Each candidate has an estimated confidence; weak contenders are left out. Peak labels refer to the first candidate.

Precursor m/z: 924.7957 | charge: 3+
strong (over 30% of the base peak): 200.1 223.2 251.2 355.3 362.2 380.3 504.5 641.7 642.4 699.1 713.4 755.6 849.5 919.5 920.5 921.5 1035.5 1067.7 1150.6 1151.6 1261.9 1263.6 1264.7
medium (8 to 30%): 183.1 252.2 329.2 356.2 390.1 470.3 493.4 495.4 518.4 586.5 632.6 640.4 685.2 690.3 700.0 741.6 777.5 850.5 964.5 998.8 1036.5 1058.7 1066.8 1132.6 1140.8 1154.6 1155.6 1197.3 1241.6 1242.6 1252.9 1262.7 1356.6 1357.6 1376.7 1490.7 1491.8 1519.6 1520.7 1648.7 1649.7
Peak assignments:
- 355.3: y3 +LGR[Label:13C(6)15N(4)]
- 470.3: y4 +D
- 713.4: y6 +NE
- 849.5: y7 +K[Label:13C(6)15N(2)]
- 964.5: y8 +D
- 1035.5: y9 +A
- 518.4: y9^2+
- 1150.6: y10 +D
- 1263.6: y11 +L
- 1376.7: y12 +L
- 1490.7: y13 +N
- 998.8: y17^2+
- 1140.8: y19^2+ +FH
- 1197.3: y20^2+ +I
- 1261.9: y21^2+ +E
- 251.2: b2 +HL
- 380.3: b3 +E
- 493.4: b4 +I
- 640.4: b5 +F
- 777.5: b6 +H
- 504.5: b8^2+ +TE
- 1154.6: b9 +F
- 699.1: b11^2+ +QN
- 755.6: b12^2+ +L
- 1132.6: y10-18
- 1252.9: y21-18^2+
- 362.2: b3-18
- 223.2: a2
- 632.6: y11^2+ or y16^3+
- 690.3: b11-17^2+ or b11-18^2+
- 356.2: y3 13C
- 850.5: y7 13C
- 1036.5: y9 13C
- 1151.6: y10 13C
- 1155.6: b9 13C
- 1264.7: y11 13C
- 1491.8: y13 13C
Peptide: HLEIFHTEFQNLLDADK[Label:13C(6)15N(2)]NEDLGR[Label:13C(6)15N(4)]
Posterior probability: 99%
Competing matches: none in contention
Elemental formula: C109[13C]12H184N28[15N]6O40
Calculated mass: 2771.3634 Da
Error: +0.7 ppm
Share of listed intensity explained: 65%
Precursor neutral mass: 2771.365 Da
Order not shown by the fragments: H1-L2, T7-E8, N18-E19, L21-R23

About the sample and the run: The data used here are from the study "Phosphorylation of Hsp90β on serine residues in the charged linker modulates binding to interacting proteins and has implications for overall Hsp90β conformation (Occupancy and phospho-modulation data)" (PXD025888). The sample material stems from Homo sapiens. Human Hsp90β phosphorylation at two linker serines was measured in cultured cell lines by targeted mass spectrometry, and compared across stresses, drugs and cellular compartments. Wild type and a non-phosphorylatable double alanine mutant were also compared for interacting proteins. Mass spectrometer used: Orbitrap Fusion. Fragment masses are of low resolution, good to about 0.5 m/z.